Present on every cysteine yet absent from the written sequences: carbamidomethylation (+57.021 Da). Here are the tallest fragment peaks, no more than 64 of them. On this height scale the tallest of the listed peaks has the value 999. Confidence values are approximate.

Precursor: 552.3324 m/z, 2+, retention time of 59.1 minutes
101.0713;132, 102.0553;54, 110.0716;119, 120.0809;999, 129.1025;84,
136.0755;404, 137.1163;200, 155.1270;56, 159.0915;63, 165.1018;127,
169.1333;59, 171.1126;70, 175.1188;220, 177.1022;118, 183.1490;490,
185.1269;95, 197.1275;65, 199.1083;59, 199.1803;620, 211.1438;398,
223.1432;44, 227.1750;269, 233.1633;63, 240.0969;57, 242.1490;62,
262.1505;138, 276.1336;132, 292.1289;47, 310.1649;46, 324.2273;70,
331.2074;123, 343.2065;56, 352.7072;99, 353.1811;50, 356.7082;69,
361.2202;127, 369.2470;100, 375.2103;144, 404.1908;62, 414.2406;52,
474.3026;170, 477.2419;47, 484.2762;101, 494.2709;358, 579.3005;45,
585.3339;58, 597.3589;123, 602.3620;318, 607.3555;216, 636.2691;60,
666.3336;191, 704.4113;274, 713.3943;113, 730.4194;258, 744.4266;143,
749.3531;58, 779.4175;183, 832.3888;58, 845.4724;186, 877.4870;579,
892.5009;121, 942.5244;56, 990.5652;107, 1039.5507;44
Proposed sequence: LLFQQLVSR (prob. 99%)
Elemental formula: C51H86N14O13; Calculated monoisotopic mass: 1102.6499 Da; Error: +0.3 ppm; Share of listed intensity explained: 44%; Cleavages seen: 8 of 8; From protein: Treslin (TICRR, Q7Z2Z1); Protein positions: 376-384; Measured neutral mass: 1102.650 Da; Order not shown by the fragments: none
Ion assignments:
101.0713;132 "immonium Q", 102.0553;54 "unassigned", 110.0716;119 "unassigned", 120.0809;999 "immonium F", 129.1025;84 "unassigned",
136.0755;404 "unassigned", 137.1163;200 "unassigned", 155.1270;56 "unassigned", 159.0915;63 "unassigned", 165.1018;127 "unassigned",
169.1333;59 "unassigned", 171.1126;70 "unassigned", 175.1188;220 "y1", 177.1022;118 "unassigned", 183.1490;490 "unassigned",
185.1269;95 "unassigned", 197.1275;65 "unassigned", 199.1083;59 "unassigned", 199.1803;620 "a2", 211.1438;398 "unassigned",
223.1432;44 "unassigned", 227.1750;269 "b2", 233.1633;63 "unassigned", 240.0969;57 "unassigned", 242.1490;62 "int. QL",
262.1505;138 "y2", 276.1336;132 "int. FQ", 292.1289;47 "unassigned", 310.1649;46 "unassigned", 324.2273;70 "unassigned",
331.2074;123 "unassigned", 343.2065;56 "y3-H2O", 352.7072;99 "unassigned", 353.1811;50 "unassigned", 356.7082;69 "y6-H2O 2+",
361.2202;127 "y3", 369.2470;100 "unassigned", 375.2103;144 "unassigned", 404.1908;62 "int. FQQ", 414.2406;52 "unassigned",
474.3026;170 "y4", 477.2419;47 "unassigned", 484.2762;101 "unassigned", 494.2709;358 "unassigned", 579.3005;45 "unassigned",
585.3339;58 "y5-NH3", 597.3589;123 "unassigned", 602.3620;318 "y5", 607.3555;216 "unassigned", 636.2691;60 "unassigned",
666.3336;191 "unassigned", 704.4113;274 "unassigned", 713.3943;113 "y6-NH3", 730.4194;258 "y6", 744.4266;143 "unassigned",
749.3531;58 "unassigned", 779.4175;183 "unassigned", 832.3888;58 "unassigned", 845.4724;186 "unassigned", 877.4870;579 "y7",
892.5009;121 "unassigned", 942.5244;56 "unassigned", 990.5652;107 "y8", 1039.5507;44 "unassigned"

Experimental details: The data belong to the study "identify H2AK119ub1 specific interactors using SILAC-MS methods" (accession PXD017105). This sample is of Homo sapiens origin. The digesting enzyme was trypsin. Mass spectrometer Q Exactive, fragmentation HCD.